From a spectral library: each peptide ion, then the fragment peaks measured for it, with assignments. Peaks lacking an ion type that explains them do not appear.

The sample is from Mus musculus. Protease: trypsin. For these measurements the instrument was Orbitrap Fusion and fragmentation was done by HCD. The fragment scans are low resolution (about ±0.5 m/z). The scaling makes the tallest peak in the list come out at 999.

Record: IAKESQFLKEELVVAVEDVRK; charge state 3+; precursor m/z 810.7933
[129.17:585] y1-H2O
[147.10:117] y1
[185.16:182] b2
[313.21:115] b3
[373.27:182] y6++
[402.34:522] y3
[409.02:112] y7++
[442.31:208] b4
[458.32:152] y8++
[517.38:147] y4
[628.44:188] y5-H2O
[646.40:340] y5
[652.58:346] b11++
[709.08:507] b12++
[745.51:646] y6
[749.82:629] y19+++ or b13-H2O++
[758.66:736] b13++
[773.46:351] y20+++
[808.28:359] b14++
[816.48:966] y7
[817.48:444] y7 iso1
[900.53:301] b8-NH3
[915.59:999] y8
[916.57:476] y8 iso1
[995.40:538] y17++
[1014.69:392] y9
[1015.69:288] y9 iso1
[1050.74:156] y18-H2O++
[1059.79:651] y18++
[1123.83:273] y19++
[1127.70:177] y10
[1128.67:109] y10 iso1
[1303.63:126] b11
Certainty: 99%

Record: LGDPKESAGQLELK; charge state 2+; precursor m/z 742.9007
[129.08:259] y1-H2O
[147.09:118] y1
[260.18:159] y2
[286.15:67] b3
[355.19:64] a4
[389.26:51] y3
[502.33:48] y4
[551.94:87] y10++
[600.53:999] y11++
[686.55:76] y13++
[687.47:81] y6
[734.13:139] p-H2O++
[758.51:82] y7
[845.51:142] y8
[846.58:67] y8 iso1
[974.49:195] y9
[975.51:99] y9 iso1
[1102.69:58] y10
[1199.62:56] y11
[1200.68:39] y11 iso1
[1225.60:84] b12
[1226.63:56] b12 iso1
Certainty: 99%